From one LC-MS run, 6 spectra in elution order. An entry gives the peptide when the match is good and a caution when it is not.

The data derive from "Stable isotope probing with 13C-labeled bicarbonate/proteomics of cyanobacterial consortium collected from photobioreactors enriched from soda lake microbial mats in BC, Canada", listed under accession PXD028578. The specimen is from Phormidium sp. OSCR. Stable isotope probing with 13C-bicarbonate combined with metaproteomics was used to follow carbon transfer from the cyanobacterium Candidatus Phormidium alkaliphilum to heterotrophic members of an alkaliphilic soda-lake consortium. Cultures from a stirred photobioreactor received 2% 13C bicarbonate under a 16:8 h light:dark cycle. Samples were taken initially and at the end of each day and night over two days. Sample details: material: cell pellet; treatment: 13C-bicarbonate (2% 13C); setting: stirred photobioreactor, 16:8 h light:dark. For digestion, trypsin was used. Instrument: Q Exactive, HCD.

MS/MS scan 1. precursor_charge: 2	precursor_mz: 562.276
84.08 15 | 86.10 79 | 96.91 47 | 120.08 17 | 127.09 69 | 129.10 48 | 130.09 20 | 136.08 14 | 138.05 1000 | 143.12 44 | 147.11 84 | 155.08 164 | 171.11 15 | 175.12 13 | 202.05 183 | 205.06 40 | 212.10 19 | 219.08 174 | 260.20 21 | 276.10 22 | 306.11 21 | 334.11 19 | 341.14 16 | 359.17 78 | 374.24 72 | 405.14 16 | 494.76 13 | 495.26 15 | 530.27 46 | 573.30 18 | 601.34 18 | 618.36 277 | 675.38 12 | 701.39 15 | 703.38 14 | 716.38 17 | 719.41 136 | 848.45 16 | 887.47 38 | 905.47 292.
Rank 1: AM(ox)GETPFNLK (99%)
Cleavages seen: 7 of 9
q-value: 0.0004
Ions assigned: imm K-NH3 = 84.08; imm L/I = 86.10; imm F = 120.08; y1-H2O+ = 129.10; y1-NH3+ = 130.09; y1+ = 147.11; b2-CH4SO+ = 155.08; M(ox)G internal = 205.06; b3-CH4SO+ = 212.10; b2+ = 219.08; y2+ = 260.20; b3+ = 276.10; M(ox)GE internal = 334.11; b4-CH4SO+ = 341.14; PFN internal = 359.17; y3+ = 374.24; b4+ = 405.14; precursor-CH4SO++ = 530.27; y5-NH3+ = 601.34; y5+ = 618.36; y6-H2O+ = 701.39; y6+ = 719.41; y7+ = 848.45; y8-H2O+ = 887.47; y8+ = 905.47

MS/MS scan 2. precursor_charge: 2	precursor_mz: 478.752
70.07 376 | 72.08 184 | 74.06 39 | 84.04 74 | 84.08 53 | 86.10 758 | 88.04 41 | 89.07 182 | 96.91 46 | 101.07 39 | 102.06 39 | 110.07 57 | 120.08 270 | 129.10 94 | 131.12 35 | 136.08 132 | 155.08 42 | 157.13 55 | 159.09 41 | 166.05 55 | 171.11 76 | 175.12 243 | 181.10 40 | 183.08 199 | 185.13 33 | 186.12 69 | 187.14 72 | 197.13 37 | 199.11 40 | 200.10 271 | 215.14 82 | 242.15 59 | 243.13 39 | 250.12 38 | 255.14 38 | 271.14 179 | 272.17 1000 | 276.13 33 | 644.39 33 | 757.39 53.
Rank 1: QAAIPDWR (75%)
Ions assigned: imm P = 70.07; imm Q-NH3 = 84.04; imm L/I = 86.10; imm D = 88.04; a1+ = 101.07; AI-CO internal = 157.13; imm W = 159.09; y1+ = 175.12; b2-NH3+ = 183.08; AI internal = 185.13; b2+ = 200.10; b3+ = 271.14; y6+ = 757.39

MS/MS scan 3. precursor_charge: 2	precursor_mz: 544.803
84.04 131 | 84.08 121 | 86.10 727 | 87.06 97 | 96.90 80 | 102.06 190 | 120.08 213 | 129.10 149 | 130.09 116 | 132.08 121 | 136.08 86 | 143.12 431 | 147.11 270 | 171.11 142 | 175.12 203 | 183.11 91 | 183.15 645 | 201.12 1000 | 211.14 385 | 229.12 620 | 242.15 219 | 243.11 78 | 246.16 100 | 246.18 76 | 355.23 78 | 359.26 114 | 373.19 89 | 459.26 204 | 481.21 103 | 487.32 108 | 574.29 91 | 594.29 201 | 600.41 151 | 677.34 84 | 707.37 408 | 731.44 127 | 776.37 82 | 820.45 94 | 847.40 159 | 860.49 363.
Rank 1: VEEMLQLVK (99%)
Cleavages seen: 7 of 8
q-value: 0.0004
Ions assigned: imm E-H2O = 84.04; imm K-NH3 = 84.08; imm L/I = 86.10; imm E = 102.06; y1-H2O+ = 129.10; y1-NH3+ = 130.09; y1+ = 147.11; a2+ = 201.12; b2+ = 229.12; LQ internal = 242.15; y2+ = 246.18; LQL internal = 355.23; y3+ = 359.26; MLQ internal = 373.19; y4+ = 487.32; y5+ = 600.41; y6+ = 731.44; y7+ = 860.49
Looks chimeric with: GIPIIIC(cam)SSK, 2+, precursor 544.31. Ions: b2+ = 171.11; y4+ = 481.21; y5+ = 594.29; y6+ = 707.37; y7+ = 820.45

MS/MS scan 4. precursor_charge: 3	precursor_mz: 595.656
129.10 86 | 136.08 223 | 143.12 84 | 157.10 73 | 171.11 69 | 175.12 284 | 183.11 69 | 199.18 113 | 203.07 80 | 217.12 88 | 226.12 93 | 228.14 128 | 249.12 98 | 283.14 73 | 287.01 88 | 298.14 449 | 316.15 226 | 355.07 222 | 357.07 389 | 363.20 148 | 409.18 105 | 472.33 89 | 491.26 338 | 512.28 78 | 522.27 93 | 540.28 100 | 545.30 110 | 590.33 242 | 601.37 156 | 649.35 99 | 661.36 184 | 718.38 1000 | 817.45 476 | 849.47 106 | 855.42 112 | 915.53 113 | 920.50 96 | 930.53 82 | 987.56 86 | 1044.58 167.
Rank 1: DSILSGPAGGIVGAVQTSR (99%)
Cleavages seen: 12 of 18
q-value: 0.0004
Ions assigned: VG-CO internal = 129.10; GI-CO internal = 143.12; VG internal = 157.10; GI internal = 171.11; y1+ = 175.12; b2+ = 203.07; GPA internal = 226.12; VQ internal = 228.14; GPAG internal = 283.14; b3-H2O+ = 298.14; b3+ = 316.15; y3+ = 363.20; y4+ = 491.26; y5+ = 590.33; y6+ = 661.36; y7+ = 718.38; y8+ = 817.45; b10+ = 855.42; y9+ = 930.53; y10+ = 987.56; y11+ = 1044.58

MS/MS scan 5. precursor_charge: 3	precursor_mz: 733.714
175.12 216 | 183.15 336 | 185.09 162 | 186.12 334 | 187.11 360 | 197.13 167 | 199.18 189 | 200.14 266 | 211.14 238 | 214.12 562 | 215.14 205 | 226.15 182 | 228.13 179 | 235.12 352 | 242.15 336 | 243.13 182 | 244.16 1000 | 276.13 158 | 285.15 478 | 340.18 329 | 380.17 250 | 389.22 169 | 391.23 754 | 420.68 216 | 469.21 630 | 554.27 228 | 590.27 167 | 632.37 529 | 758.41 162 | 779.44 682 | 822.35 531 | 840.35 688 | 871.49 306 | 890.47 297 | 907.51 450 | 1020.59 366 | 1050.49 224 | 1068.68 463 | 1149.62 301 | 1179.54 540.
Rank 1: HPYGVGNDPLEIQFGAIFPK (99%)
Cleavages seen: 11 of 19
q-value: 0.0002
Ions assigned: PL-CO internal = 183.15; PL internal = 211.14; GVG internal = 214.12; LE-CO internal = 215.14; y2-H2O+ = 226.15; b2+ = 235.12; IQ internal = 242.15; LE internal = 243.13; y2+ = 244.16; QF internal = 276.13; PLE internal = 340.18; b3-H2O+ = 380.17; IQF internal = 389.22; y3+ = 391.23; b8++ = 420.68; b9++ = 469.21; b5+ = 554.27; b11++ = 590.27; y6+ = 632.37; y7+ = 779.44; b8-H2O+ = 822.35; b8+ = 840.35; y8-NH3+ = 890.47; y8+ = 907.51; y9+ = 1020.59; b10+ = 1050.49; y10+ = 1149.62; b11+ = 1179.54

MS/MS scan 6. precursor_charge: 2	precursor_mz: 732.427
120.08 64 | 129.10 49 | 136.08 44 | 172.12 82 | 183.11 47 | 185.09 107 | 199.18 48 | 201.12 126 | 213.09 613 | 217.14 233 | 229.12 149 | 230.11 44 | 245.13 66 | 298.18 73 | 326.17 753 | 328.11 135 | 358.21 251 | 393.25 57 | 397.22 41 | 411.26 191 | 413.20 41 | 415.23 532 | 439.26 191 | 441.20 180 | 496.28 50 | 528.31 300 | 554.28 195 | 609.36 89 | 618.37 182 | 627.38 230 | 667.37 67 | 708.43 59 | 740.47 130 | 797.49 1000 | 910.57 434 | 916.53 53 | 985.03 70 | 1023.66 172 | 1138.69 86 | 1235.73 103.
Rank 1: IDPDLIGLVIGPGGK (99%)
Cleavages seen: 10 of 14
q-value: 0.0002
Ions assigned: y1-H2O+ = 129.10; DP-CO internal = 185.09; a2+ = 201.12; DP internal = 213.09; b2+ = 229.12; a3+ = 298.18; b3+ = 326.17; DPD internal = 328.11; y4+ = 358.21; a4+ = 413.20; y5+ = 415.23; PDLI internal = 439.26; b4+ = 441.20; PDLIG internal = 496.28; y6+ = 528.31; b5+ = 554.28; y13-H2O++ = 609.36; y13++ = 618.37; y7+ = 627.38; b6+ = 667.37; y8+ = 740.47; y9+ = 797.49; y10+ = 910.57; y11+ = 1023.66; y12+ = 1138.69; y13+ = 1235.73